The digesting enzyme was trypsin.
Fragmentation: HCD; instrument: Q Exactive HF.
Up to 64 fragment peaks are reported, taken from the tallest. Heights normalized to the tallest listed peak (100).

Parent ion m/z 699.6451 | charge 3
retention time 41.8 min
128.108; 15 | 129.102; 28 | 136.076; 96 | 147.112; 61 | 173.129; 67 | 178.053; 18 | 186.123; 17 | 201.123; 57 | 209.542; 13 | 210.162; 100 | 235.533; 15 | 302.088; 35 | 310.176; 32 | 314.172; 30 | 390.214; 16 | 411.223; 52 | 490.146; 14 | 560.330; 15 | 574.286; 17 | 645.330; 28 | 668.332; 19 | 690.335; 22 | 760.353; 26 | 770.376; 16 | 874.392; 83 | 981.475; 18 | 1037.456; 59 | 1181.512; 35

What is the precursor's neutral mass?
Neutral mass: 2095.913 Da; formula: (m/z − 1.00728) × 3.

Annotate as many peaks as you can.
147.112 y1 | 310.176 y2 | 411.223 y3 | 574.286 y4 | 645.330 y5 | 760.353 y6 | 874.392 y7 | 1037.456 y8 | 1181.512 y10 | 201.123 b2 | 129.102 y1-H2O | 173.129 a2 | 136.076 immonium Y

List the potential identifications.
{"VTASHTTAM[+15.9949]GSYNDAYTYK": 0.99}